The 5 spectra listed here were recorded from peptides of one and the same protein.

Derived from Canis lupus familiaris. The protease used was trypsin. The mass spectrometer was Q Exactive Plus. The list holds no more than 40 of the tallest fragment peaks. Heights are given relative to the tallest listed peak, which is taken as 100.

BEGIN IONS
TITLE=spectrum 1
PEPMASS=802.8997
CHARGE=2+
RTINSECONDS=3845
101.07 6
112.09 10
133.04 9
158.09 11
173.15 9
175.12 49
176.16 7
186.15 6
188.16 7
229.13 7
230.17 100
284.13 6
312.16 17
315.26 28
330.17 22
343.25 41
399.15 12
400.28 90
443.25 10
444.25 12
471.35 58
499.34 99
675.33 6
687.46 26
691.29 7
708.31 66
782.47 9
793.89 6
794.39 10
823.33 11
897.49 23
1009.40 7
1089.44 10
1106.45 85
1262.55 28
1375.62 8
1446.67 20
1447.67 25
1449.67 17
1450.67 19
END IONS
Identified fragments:
101.07 → Q immonium
112.09 → R-NH3 immonium
133.04 → C(cam) immonium
158.09 → y1-NH3
175.12 → y1
230.17 → cleaved tag
284.13 → int PGE
315.26 → a1
343.25 → b1
399.15 → int PGED
400.28 → b2
471.35 → a3
499.34 → b3
691.29 → y6-NH3
708.31 → y6
782.47 → b6
793.89 → precursor-H2O++
794.39 → precursor-NH3++
823.33 → y7
897.49 → b7
1009.40 → y9
1089.44 → y10-NH3
1106.45 → y10
1262.55 → y12
Possible sequences:
* (tmt)-LGVPGEDQGC(cam)TSR | confident

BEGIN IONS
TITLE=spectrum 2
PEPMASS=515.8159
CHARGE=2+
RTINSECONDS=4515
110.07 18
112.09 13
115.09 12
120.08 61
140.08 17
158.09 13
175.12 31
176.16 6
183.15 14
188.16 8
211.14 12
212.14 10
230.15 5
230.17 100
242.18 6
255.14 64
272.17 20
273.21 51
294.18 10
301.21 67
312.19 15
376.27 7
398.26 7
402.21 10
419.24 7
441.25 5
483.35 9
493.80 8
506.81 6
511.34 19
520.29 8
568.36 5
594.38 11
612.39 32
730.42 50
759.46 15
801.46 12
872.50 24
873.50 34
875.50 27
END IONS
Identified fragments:
112.09 → R-NH3 immonium
120.08 → F immonium
158.09 → y1-NH3
175.12 → y1
183.15 → int PI-CO
211.14 → int PI
230.17 → cleaved tag
255.14 → y2-NH3
272.17 → y2
273.21 → a1
294.18 → int PIT-H2O
301.21 → b1
312.19 → int PIT
398.26 → b2
402.21 → y3-NH3
419.24 → y3
483.35 → a3
506.81 → precursor-H2O++
511.34 → b3
520.29 → y4
594.38 → b4-H2O
612.39 → b4
730.42 → y6
759.46 → b5
Possible sequences:
* (tmt)-APITFPR | confident

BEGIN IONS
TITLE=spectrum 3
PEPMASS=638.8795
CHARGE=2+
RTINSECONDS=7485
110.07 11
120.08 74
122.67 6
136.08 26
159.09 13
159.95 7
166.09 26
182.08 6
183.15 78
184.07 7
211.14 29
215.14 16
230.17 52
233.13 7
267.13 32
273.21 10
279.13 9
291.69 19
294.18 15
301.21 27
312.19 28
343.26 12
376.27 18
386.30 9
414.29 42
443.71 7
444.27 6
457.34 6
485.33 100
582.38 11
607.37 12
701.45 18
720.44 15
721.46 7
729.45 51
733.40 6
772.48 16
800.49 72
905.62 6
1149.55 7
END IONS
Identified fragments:
120.08 → F immonium
166.09 → y1
183.15 → int PI-CO
211.14 → int PI
215.14 → int IT
230.17 → cleaved tag
267.13 → y2
273.21 → a1
294.18 → int PIT-H2O
301.21 → b1
312.19 → int PIT
386.30 → a2
414.29 → b2
457.34 → a3
485.33 → b3
582.38 → b4
701.45 → a5
729.45 → b5
800.49 → b6
Possible sequences:
* (tmt)-ALAPFAPITF | confident

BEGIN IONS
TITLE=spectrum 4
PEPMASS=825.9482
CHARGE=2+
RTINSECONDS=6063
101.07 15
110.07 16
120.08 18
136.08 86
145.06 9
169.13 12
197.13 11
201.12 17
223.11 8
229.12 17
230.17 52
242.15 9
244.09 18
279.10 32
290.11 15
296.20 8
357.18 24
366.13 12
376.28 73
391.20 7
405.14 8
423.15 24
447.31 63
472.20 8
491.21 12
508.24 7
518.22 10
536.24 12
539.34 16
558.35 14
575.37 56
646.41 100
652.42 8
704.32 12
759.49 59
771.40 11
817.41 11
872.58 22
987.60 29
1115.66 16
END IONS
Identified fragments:
101.07 → Q immonium
136.08 → Y immonium
145.06 → b2
201.12 → int DL-CO
229.12 → int DL
230.17 → cleaved tag
242.15 → int LQ
244.09 → int QD
279.10 → int YD
290.11 → b3-H2O
357.18 → int DLQ
366.13 → int SYD
376.28 → y1
405.14 → b4-H2O
423.15 → b4
447.31 → y2
472.20 → int DLQD
508.24 → a5
518.22 → b5-H2O
536.24 → b5
575.37 → y3
646.41 → y4
759.49 → y5
872.58 → y6
987.60 → y7
1115.66 → y8
Possible sequences:
* GSYDLQDLLAQAK(tmt) | confident

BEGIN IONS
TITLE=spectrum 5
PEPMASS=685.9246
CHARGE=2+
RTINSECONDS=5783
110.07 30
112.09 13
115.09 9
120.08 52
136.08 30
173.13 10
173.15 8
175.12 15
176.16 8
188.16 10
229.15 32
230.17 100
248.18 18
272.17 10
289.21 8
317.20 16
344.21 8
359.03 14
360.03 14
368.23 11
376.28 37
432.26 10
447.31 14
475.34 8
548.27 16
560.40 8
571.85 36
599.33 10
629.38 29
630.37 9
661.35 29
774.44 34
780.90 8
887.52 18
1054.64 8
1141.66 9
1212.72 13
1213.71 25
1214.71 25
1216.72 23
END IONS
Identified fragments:
112.09 → R-NH3 immonium
229.15 → y2
230.17 → cleaved tag
289.21 → a1
317.20 → b1
368.23 → y3-NH3
548.27 → b3
571.85 → b8++
661.35 → b4
774.44 → b5
887.52 → b6
1054.64 → y9
Possible sequences:
* (tmt)-SAC(cam)LLLVRPL | confident

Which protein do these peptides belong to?
Angiotensinogen (AGT, A0A8C0NFU3).

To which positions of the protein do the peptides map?
LGVPGEDQGCTSR (214-226), ALAPFAPITF (278-287), APITFPR (283-289), SACLLLVRPL (392-401), GSYDLQDLLAQAK (441-453).

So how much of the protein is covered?
That is 48 of 539 residues, so 9%.